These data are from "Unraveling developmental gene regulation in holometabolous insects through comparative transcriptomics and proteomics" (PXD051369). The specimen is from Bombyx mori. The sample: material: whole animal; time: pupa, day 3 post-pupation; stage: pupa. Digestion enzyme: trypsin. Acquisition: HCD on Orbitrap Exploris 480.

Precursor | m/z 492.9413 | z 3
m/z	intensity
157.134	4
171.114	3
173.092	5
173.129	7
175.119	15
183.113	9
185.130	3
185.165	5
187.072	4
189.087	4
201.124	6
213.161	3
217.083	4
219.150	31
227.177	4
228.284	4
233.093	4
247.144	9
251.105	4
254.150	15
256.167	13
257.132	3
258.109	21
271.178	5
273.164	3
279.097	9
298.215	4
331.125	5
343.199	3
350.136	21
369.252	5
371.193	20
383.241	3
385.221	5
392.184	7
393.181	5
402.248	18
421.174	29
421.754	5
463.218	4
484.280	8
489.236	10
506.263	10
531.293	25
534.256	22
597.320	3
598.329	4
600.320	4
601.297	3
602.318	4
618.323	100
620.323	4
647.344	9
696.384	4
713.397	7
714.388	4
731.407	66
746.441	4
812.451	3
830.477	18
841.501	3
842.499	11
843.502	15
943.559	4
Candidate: YDAAILVLSENLR
Probability correct: 0.99
PTMs: none
Calculated mass: 1475.7984 Da
Cleavages seen: 10 of 12
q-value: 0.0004
Labelled peaks: y5 618.323, y6 731.407, b4 421.174, y4 531.293, b5 534.256, b3 350.136, internal DAA 258.109, internal DAAI 371.193, y3 402.248, y7 830.477, y1 175.119, internal AAI 256.167, a5 506.263, b2 279.097, internal LS-18 183.113, b6 647.344, internal LS-28 173.129, y6-18 713.397, internal LS 201.124, y3-17 385.221, internal LV-28 185.165, a4 393.181, y2-17 271.178, internal AAIL 369.252, internal SEN 331.125, a2 251.105, internal AIL 298.215, y6-17 714.388, y8 943.559, internal SE-28 189.087, internal SE 217.083, y5-18 600.320, internal IL 227.177, internal AI-28 157.134, internal DA 187.072, y5-17 601.297, internal LV 213.161, internal AI 185.130